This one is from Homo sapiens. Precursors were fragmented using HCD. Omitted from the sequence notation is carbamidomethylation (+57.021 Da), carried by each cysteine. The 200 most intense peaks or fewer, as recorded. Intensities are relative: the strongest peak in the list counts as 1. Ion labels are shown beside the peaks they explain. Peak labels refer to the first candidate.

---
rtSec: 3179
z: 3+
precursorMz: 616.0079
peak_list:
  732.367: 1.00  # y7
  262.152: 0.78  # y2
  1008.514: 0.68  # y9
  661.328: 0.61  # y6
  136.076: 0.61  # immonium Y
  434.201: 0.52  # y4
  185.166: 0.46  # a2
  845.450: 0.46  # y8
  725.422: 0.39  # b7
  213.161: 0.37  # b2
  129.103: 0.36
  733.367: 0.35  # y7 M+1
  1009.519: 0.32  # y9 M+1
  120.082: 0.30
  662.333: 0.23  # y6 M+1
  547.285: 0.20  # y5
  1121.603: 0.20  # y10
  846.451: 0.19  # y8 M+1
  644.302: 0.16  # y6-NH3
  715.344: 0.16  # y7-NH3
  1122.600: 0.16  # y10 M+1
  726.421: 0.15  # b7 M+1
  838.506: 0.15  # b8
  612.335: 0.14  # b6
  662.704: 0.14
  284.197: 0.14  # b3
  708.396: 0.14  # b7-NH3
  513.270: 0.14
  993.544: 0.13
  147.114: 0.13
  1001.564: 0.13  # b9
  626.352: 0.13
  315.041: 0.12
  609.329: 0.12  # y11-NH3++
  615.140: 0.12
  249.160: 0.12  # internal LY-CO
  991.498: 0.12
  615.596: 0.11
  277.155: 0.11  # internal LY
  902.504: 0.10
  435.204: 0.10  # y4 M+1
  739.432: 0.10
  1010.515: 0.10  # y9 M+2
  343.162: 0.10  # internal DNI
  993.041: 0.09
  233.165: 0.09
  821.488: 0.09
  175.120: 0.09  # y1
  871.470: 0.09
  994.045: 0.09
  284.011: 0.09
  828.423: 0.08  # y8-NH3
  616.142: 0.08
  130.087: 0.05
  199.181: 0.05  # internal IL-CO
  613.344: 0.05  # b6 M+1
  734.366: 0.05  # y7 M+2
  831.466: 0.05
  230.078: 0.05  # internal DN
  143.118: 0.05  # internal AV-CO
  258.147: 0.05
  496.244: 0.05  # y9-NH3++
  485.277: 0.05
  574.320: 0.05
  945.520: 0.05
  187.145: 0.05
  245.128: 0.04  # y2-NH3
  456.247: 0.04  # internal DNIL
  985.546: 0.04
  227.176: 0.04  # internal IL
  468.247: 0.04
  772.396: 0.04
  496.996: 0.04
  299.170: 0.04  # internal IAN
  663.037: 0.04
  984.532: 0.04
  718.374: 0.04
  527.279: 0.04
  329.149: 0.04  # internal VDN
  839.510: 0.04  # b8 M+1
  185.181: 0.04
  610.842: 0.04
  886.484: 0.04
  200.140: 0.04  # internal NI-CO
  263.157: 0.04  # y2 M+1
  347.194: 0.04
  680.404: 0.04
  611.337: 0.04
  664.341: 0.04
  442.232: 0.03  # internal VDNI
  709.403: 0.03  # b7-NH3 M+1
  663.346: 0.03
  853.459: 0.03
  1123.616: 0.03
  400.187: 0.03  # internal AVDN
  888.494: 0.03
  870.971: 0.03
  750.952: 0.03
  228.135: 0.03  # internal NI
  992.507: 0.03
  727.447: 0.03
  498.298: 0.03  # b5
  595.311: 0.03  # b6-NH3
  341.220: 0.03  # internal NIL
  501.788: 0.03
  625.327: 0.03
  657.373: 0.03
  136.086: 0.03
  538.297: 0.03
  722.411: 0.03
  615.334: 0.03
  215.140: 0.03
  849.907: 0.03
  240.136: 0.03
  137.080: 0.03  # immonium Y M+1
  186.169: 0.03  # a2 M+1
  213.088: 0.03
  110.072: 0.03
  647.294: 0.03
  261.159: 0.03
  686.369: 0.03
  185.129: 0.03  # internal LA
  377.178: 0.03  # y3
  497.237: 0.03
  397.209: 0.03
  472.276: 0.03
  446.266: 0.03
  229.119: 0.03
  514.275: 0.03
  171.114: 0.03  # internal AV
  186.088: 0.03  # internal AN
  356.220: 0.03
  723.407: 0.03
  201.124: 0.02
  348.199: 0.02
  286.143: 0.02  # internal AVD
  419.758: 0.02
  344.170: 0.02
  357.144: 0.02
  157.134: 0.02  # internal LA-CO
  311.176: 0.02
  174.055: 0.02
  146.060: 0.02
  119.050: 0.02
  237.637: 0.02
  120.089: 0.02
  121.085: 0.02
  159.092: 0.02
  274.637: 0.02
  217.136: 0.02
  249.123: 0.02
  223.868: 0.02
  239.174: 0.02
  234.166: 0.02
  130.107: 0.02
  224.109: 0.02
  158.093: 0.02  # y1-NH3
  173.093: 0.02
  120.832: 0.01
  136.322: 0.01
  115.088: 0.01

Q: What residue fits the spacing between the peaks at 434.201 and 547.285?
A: That is a gap of 113.084, so it matches leucine or isoleucine (L/I) (residue mass 113.084).

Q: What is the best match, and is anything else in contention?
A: VLAVDNILYIANLGDSR (confidence 99%)

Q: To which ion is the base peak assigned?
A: Identity of m/z 732.367: y7 - the last 7 residues (ANLGDSR), charge 1+.

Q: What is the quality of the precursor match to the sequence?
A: The m/z should be 616.0071 in theory, so the error is +1.2 ppm.

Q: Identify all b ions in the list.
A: b2, b3, b5, b6, b7, b8 and b9.

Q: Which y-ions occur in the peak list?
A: y1, y2, y3, y4, y5, y6, y7, y8, y9 and y10.